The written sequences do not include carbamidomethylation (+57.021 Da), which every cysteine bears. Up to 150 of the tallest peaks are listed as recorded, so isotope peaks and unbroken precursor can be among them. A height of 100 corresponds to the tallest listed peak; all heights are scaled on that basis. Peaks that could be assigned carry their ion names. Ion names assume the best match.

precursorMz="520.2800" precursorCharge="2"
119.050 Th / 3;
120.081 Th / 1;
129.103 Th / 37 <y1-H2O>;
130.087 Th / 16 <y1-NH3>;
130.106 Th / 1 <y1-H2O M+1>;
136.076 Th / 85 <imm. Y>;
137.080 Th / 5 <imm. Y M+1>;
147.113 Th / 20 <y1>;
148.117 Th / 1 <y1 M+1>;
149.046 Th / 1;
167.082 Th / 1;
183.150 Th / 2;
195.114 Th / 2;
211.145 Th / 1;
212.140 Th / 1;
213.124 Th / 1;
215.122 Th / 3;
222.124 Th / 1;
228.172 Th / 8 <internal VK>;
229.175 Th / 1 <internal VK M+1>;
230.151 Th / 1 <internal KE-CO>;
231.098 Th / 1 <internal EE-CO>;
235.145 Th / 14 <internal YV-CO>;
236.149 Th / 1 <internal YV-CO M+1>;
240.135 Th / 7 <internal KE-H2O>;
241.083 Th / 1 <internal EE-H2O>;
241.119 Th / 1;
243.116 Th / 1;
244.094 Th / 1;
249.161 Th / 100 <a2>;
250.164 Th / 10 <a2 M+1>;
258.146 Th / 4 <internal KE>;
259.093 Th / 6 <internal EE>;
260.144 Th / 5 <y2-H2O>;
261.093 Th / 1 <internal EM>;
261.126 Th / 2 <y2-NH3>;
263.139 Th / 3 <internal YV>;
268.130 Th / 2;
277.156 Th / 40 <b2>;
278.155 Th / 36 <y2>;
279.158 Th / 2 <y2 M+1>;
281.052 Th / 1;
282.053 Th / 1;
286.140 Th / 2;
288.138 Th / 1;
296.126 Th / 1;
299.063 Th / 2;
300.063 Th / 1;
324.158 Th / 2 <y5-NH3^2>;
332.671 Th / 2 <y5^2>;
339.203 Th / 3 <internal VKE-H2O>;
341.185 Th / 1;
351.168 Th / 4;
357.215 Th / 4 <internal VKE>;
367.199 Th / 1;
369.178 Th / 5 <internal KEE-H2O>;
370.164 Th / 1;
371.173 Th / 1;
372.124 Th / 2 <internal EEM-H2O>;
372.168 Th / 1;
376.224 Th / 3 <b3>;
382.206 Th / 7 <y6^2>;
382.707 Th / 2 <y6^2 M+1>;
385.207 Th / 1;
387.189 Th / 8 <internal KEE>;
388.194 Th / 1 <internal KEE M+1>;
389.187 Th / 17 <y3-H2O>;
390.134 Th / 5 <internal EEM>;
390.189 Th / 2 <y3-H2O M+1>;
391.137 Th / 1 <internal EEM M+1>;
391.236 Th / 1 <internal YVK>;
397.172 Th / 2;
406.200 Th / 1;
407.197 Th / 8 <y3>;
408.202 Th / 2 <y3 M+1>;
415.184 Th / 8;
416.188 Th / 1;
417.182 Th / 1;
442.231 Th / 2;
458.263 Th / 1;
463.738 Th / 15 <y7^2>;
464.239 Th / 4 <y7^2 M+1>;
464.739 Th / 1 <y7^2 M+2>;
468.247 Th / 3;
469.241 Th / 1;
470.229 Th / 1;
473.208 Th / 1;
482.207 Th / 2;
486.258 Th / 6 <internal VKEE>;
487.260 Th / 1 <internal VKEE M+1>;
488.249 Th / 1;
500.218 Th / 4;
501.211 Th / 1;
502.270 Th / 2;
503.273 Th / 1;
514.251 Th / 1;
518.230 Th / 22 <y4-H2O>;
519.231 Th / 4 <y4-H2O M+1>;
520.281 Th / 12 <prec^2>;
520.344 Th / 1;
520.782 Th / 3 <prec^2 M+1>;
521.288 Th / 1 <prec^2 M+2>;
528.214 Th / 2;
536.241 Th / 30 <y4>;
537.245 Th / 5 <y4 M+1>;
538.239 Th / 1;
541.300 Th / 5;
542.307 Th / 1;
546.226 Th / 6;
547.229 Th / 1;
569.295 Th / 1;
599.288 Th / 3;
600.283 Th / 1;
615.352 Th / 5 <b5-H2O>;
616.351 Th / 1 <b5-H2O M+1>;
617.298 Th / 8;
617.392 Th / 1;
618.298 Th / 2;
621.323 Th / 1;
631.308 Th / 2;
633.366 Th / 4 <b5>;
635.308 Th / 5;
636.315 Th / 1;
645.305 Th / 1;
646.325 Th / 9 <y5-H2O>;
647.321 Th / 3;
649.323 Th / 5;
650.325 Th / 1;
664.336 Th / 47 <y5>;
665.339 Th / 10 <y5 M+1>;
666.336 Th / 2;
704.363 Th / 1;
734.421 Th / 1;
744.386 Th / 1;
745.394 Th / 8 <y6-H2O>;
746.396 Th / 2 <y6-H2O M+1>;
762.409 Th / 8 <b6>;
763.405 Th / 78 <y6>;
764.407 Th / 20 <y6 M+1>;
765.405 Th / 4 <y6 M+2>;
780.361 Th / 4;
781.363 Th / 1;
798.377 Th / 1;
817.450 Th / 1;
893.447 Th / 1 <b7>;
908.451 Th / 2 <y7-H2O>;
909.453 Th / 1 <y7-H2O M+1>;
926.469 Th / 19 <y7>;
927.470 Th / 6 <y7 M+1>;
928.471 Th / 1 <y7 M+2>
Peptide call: LYVKEEMK
Estimated confidence: confident
Modifications: none
Calculated mass: 1038.5420 Da
Cleavages seen: 7 of 7
Order not fixed by the main ion series: none

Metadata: Species sampled: Homo sapiens. MS2 fragmentation method: HCD.